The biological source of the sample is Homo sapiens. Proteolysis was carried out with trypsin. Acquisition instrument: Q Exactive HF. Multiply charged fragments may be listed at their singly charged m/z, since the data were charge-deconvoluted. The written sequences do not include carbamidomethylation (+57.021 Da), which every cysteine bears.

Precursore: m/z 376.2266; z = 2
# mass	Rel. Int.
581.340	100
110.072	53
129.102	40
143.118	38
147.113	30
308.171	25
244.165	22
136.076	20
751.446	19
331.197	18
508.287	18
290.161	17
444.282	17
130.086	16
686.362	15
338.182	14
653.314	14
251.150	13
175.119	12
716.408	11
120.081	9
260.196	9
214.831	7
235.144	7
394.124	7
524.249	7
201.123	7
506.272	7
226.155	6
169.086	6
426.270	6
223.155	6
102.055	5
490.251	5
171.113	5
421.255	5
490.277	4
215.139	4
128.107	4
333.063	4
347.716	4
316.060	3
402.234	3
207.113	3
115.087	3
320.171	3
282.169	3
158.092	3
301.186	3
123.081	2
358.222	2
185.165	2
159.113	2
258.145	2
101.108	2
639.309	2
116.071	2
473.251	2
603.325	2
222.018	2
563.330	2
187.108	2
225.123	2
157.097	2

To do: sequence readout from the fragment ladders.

With m/z 376.2266 and charge 2+, the precursor has a neutral mass of 750.439 Da.

y ladder, read from the C-terminal end, beginning with water plus a proton (19.018):
y1 147.113: +128.095 = K
y2 244.165: +97.052 = P
y3 331.197: +87.032 = S
y4 444.282: +113.085 = L/I
How far from the last y ion to MH+? 307.16 = residues not identified by this step

The b series goes from the N-terminus, and its starting value is a proton (1.007):
b2 251.150: +250.143 = a gap that could be H + L/I
b3 308.171: +57.021 = G
b4 421.255: +113.084 = L/I
b5 508.287: +87.032 = S
Between the last b ion and the whole peptide (MH+ - H2O): 225.15 = a gap that could be K + P

Result: {250.143}GLSPK, incomplete where a mass is shown. L is written for L/I.

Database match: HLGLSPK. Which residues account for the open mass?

The gap of 250.143 is HL, calculated 250.143.
Peptide mass: 750.439 Da (calculated).

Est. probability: 98%
Fragment ions: immonium K at 101.108, immonium H at 110.072, y(1)-H2O at 129.102, y(1)-NH3 at 130.086, y(1) at 147.113, a(2) at 223.155, y(2)-H2O at 226.155, y(2) at 244.165, b(2) at 251.150, internal-GLS at 258.145, b(3)-H2O at 290.161, b(3) at 308.171, y(3) at 331.197, b(4) at 421.255, y(4)-H2O at 426.270, y(4) at 444.282, b(5)-H2O at 490.277, b(5) at 508.287, prec at 751.446